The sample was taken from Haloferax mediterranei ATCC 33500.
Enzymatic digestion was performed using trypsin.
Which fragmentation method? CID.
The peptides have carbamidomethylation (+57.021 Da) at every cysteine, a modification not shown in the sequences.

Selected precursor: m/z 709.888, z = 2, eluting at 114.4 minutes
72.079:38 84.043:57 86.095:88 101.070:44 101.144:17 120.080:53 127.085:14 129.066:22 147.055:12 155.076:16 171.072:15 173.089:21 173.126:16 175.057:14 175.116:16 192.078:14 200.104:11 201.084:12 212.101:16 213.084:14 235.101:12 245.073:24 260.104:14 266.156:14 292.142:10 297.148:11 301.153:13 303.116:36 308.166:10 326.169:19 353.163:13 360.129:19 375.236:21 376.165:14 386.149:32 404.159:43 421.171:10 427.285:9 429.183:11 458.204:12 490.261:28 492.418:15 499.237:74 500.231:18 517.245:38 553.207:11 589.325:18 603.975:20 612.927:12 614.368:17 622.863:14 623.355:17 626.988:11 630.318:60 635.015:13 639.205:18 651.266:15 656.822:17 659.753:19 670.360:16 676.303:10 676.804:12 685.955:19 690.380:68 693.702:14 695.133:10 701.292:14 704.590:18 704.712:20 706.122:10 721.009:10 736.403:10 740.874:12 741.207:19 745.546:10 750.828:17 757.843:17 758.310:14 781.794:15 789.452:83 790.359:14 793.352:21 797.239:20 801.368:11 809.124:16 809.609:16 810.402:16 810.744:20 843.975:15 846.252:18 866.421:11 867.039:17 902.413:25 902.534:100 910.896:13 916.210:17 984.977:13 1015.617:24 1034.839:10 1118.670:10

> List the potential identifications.
[Carbamyl]-MQTLLVTVDSLR - very likely

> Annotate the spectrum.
[(175.12, "y1"), (375.24, "y3"), (490.26, "y4"), (589.33, "y5"), (690.38, "y6"), (789.45, "y7"), (902.53, "y8"), (1015.62, "y9"), (622.86, "y11^2+"), (175.06, "b1"), (303.12, "b2"), (404.16, "b3"), (517.25, "b4"), (630.32, "b5"), (386.15, "b3-H2O"), (499.24, "b4-H2O"), (376.17, "a3"), (72.08, "immonium V"), (86.10, "immonium L/I"), (101.07, "immonium Q")]

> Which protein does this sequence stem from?
Sulfatase (yidJ, I3R1T9), residues 1 to 12.

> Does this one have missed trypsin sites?
No missed cleavages.